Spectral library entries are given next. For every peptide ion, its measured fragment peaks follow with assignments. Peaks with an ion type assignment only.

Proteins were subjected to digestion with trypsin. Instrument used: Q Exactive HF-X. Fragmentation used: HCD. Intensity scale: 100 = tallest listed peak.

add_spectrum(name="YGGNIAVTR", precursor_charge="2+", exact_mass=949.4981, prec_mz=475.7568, msms=[(72.081, 28.1, "imm. V"), (74.061, 18.5, "imm. T"), (86.097, 83.6, "imm. L/I"), (136.076, 100.0, "imm. Y"), (175.119, 34.9, "y1"), (193.097, 6.7, "a2"), (221.092, 10.3, "b2"), (446.272, 18.3, "y4"), (730.416, 9.0, "y7"), (787.435, 13.9, "y8")])
Confidence: firm

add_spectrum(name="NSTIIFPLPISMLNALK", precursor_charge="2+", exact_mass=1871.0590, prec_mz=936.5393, msms=[(183.150, 9.4, "int PL-CO"), (202.082, 25.5, "b2"), (211.144, 5.6, "int PL"), (215.140, 8.3, "int TI"), (227.176, 6.6, "int II"), (275.135, 6.4, "a3"), (285.119, 80.0, "b3-H2O"), (303.130, 24.8, "b3"), (398.203, 68.2, "b4-H2O"), (416.213, 35.0, "b4"), (421.281, 5.3, "int PLPI"), (445.277, 7.5, "y4"), (511.286, 6.5, "b5-H2O"), (529.298, 14.4, "b5"), (542.299, 5.9, "int PISML"), (558.361, 7.4, "y5"), (658.352, 5.4, "b6-H2O"), (776.434, 11.0, "y7"), (986.570, 43.9, "y9"), (1196.706, 100.0, "y11"), (1326.736, 5.3, "y12-NH3"), (1343.774, 51.7, "y12"), (1456.859, 21.2, "y13")])
Confidence: firm

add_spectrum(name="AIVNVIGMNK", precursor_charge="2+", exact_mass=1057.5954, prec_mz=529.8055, msms=[(84.081, 17.6, "imm. K-NH3"), (86.097, 100.0, "imm. L/I"), (104.053, 7.3, "imm. M"), (129.102, 54.8, "y1-H2O"), (130.087, 6.4, "y1-NH3"), (147.113, 10.5, "y1"), (157.133, 34.1, "a2"), (185.128, 21.9, "b2"), (244.130, 6.8, "y2-NH3"), (261.156, 8.6, "y2"), (449.215, 9.7, "y4"), (562.300, 9.6, "y5"), (775.410, 6.5, "y7"), (874.479, 7.6, "y8")])
Confidence: firm

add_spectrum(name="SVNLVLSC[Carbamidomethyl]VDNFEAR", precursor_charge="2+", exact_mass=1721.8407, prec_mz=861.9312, msms=[(120.081, 39.0, "imm. F"), (159.113, 20.1, "a2"), (175.119, 31.1, "y1"), (187.107, 19.6, "b2"), (200.139, 22.4, "int NL-CO"), (228.134, 23.7, "int NL"), (246.156, 16.5, "y2"), (301.151, 69.7, "b3"), (327.203, 18.9, "int VNL"), (386.240, 18.9, "a4"), (396.223, 13.1, "b4-H2O"), (414.233, 52.4, "b4"), (513.300, 11.9, "b5"), (636.308, 25.0, "y5"), (751.337, 14.1, "y6"), (850.402, 10.5, "y7"), (1010.432, 24.6, "y8"), (1097.464, 69.8, "y9"), (1210.550, 100.0, "y10")])
Confidence: firm

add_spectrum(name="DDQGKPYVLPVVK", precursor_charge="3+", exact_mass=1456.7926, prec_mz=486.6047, msms=[(101.071, 21.2, "imm. Q"), (129.102, 100.0, "y1-H2O"), (130.086, 28.8, "y1-NH3"), (136.075, 34.4, "imm. Y"), (147.112, 62.6, "y1"), (173.128, 57.4, "y3 2+"), (203.066, 31.0, "a2"), (231.061, 22.3, "b2"), (246.181, 42.1, "y2"), (442.302, 77.1, "y4"), (457.788, 26.3, "y8 2+"), (555.385, 21.3, "y5"), (605.868, 18.2, "y11-NH3 2+"), (914.566, 30.0, "y8")])
Confidence: firm

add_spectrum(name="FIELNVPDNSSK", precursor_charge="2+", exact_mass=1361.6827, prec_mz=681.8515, msms=[(102.055, 10.7, "imm. E"), (120.081, 98.8, "imm. F"), (129.102, 34.0, "y1-H2O"), (130.086, 8.5, "y1-NH3"), (147.112, 17.8, "y1"), (197.128, 8.6, "int VP"), (215.139, 13.0, "int IE-CO"), (228.134, 9.0, "int LN"), (233.164, 84.4, "a2"), (243.133, 14.0, "int IE"), (261.159, 51.9, "b2"), (339.165, 8.6, "int ELN-H2O"), (357.176, 7.3, "int ELN"), (390.201, 28.1, "b3"), (414.160, 7.3, "int PDNS"), (435.218, 16.4, "y4"), (647.297, 100.0, "y6"), (746.362, 18.1, "y7"), (860.405, 23.2, "y8"), (973.490, 20.2, "y9"), (1102.532, 23.0, "y10")])
Confidence: firm